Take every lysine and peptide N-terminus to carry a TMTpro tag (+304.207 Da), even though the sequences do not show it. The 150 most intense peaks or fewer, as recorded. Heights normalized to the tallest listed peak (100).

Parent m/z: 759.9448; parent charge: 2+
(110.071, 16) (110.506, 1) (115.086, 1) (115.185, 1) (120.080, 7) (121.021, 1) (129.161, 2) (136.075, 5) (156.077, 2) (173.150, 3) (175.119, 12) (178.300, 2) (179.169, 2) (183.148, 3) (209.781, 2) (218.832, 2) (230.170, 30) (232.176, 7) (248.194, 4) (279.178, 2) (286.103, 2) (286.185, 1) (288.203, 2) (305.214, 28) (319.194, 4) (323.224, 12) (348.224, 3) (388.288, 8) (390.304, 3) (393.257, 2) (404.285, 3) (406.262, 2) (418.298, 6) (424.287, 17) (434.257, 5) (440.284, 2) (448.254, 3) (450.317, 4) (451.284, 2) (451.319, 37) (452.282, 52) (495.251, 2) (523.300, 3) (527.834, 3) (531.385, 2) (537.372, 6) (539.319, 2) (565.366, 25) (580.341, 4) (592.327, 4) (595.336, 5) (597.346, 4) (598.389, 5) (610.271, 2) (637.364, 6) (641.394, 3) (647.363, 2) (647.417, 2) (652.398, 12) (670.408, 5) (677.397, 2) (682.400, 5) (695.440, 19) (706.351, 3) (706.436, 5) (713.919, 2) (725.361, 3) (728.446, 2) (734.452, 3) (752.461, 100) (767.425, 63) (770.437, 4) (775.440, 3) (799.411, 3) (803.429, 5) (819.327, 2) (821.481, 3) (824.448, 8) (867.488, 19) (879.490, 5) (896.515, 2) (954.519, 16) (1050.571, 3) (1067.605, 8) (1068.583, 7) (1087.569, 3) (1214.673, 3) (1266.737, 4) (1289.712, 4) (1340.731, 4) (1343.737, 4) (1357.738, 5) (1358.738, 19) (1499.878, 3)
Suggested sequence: FISN(+0.98)GPFK
Probability: 99%
Molecular formula: C60[13C]14H113N11[15N]4O18; Monoisotopic mass: 1517.8739 Da; Mass error: +0.7 ppm; Matched intensity: 57%; Organism: Mus musculus; Residues the ladder does not order: none
Fragment matches:
* 120.080 = imm F
* 305.214 = intact tag
* 424.287 = a1
* 451.319 = y1
* 452.282 = b1
* 537.372 = a2
* 565.366 = b2
* 598.389 = y2
* 652.398 = b3
* 695.440 = y3
* 734.452 = y4-H2O
* 752.461 = y4
* 767.425 = b4
* 824.448 = b5
* 867.488 = y5
* 954.519 = y6
* 1067.605 = y7

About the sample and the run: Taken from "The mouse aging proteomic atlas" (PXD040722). The sample is from Mus musculus. Sample details: strain: C57BL/6J; genotype: wild type; mixed in run: ages 6, 15, 24 and 30 months. Peptides were produced with trypsin as the protease. Instrument used: Orbitrap Fusion Lumos.